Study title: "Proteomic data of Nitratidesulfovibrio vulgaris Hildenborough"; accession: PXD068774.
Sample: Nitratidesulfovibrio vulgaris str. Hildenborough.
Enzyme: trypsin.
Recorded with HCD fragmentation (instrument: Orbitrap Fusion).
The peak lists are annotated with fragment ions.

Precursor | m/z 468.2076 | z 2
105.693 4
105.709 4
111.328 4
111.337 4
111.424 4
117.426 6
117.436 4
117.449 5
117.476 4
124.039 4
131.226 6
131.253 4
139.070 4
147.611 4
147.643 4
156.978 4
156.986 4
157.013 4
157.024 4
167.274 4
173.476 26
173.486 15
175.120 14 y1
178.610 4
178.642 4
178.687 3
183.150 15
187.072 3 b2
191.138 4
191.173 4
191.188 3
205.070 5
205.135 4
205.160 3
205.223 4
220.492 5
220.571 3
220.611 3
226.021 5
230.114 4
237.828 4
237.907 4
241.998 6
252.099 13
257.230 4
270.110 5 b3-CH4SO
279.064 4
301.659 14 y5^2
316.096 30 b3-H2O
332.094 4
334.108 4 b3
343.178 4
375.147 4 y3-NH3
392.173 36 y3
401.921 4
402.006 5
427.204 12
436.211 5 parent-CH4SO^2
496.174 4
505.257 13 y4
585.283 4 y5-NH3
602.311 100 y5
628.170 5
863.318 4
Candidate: EGM(ox)PIGC(cam)R
Match probability: 99%
Alternative assignments: none
PTMs: oxidation on M3 and carbamidomethylation on C7
Elemental formula: C36H62N12O13S2
Calculated mass: 934.4001 Da
Matched intensity: 46%
Bonds covered: 5 of 7
Protein match: Large ribosomal subunit protein uL5 (rplE, Q72CG8)
Protein positions: 81-88
Protein's organism: Nitratidesulfovibrio vulgaris
Residues the ladder does not order: E1-G2, G6-C7